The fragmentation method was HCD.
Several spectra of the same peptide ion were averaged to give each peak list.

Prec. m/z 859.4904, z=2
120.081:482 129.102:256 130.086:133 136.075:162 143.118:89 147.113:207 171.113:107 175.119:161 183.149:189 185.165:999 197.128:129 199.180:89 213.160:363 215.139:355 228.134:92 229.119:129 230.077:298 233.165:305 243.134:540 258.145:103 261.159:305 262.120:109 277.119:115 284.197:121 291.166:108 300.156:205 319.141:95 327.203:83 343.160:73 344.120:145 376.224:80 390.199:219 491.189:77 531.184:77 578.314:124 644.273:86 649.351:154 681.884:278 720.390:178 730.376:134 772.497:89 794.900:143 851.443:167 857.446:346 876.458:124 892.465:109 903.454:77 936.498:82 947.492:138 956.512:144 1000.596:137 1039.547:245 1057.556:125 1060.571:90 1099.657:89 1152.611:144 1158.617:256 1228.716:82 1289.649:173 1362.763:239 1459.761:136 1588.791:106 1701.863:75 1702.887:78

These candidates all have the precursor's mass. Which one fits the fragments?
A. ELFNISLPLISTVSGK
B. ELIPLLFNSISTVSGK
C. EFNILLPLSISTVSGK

B. The b and y ions that match come to 5 for A, 8 for B and 4 for C.

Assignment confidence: 0.99
Fragment ions: 243.134 b2; 120.081 immonium F; 215.139 a2; 681.884 y13++; 129.102 y1-H2O; 1039.547 y10; 1362.763 y13; 147.113 y1; 130.086 y1-NH3; 578.314 y6; 892.465 y9; 291.166 y3